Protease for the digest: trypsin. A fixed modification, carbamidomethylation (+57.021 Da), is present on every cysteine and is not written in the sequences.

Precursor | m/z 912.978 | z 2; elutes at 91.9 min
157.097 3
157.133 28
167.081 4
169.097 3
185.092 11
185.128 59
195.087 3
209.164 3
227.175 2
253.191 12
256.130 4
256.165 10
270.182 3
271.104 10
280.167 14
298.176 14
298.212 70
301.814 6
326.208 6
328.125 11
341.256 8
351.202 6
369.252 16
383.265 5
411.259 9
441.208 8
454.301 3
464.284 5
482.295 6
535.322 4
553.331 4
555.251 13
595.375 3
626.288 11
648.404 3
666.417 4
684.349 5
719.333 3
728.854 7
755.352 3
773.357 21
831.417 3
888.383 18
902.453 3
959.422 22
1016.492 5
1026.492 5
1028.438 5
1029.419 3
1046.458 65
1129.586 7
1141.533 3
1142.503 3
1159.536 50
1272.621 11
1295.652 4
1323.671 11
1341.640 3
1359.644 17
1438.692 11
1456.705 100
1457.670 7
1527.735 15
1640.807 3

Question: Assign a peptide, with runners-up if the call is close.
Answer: AIIAPSILSADFANLGHD (99%)

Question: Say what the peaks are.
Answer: y_2 271.10 | y_3 328.13 | y_4 441.21 | y_5 555.25 | y_6 626.29 | y_7 773.36 | y_8 888.38 | y_9 959.42 | y_10 1046.46 | y_11 1159.54 | y_12 1272.62 | y_13 1359.64 | y_14 1456.71 | y_14²⁺ 728.85 | y_15 1527.74 | b_2 185.13 | b_3 298.21 | b_4 369.25 | b_6 553.33 | b_7 666.42 | y_7-H2O 755.35 | y_10-H2O 1028.44 | y_10-NH3 1029.42 | y_11-H2O 1141.53 | y_11-NH3 1142.50 | y_13-H2O 1341.64 | y_14-H2O 1438.69 | b_6-H2O 535.32 | b_7-H2O 648.40 | a_2 157.13 | a_4 341.26 | int PS-CO 157.10 | int PS-H2O 167.08 | int AP 169.10 | int PS 185.09 | int GH 195.09 | int II 227.18 | int APS 256.13 | int PSI-H2O 280.17 | int PSI 298.18 | int PSIL 411.26

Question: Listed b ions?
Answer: b2, b3, b4, b6 and b7.

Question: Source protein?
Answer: Ribulose-phosphate 3-epimerase (SMACR_00452, A0A8S8ZUJ6), residues 5 to 22.

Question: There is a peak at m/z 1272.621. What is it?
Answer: The ion at m/z 1272.621 is y_12, corresponding to the last 12 residues (ILSADFANLGHD), charge 1+.